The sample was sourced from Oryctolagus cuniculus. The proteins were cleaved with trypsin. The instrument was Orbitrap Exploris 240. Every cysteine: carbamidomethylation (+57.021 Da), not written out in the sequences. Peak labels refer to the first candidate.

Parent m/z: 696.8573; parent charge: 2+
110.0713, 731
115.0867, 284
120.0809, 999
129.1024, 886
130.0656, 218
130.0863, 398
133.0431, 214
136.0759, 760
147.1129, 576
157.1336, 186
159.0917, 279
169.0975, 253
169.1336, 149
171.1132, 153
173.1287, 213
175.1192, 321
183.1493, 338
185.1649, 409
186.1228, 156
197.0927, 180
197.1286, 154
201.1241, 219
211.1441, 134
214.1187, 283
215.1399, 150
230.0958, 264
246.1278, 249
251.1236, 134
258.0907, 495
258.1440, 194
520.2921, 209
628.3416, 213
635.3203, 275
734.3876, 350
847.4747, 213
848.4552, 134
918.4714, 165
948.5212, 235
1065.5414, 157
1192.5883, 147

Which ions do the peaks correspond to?
y1 +R at 175.1192; y4 +IMT at 520.2921; y5 +D at 635.3203; y6 +V at 734.3876; y7 +L at 847.4747; y8 +T at 948.5212; y10 +DE at 1192.5883; b2 +LS at 201.1241; a2 at 173.1287

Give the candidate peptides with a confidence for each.
LSDETLVDIMTR, probability 99%

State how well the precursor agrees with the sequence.
Since the calculated m/z is 696.8556, the error works out to +2.5 ppm.

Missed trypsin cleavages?
No.

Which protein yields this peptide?
hexokinase (HK1, G1SRI8), residues 35 to 46.

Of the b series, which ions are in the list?
b2.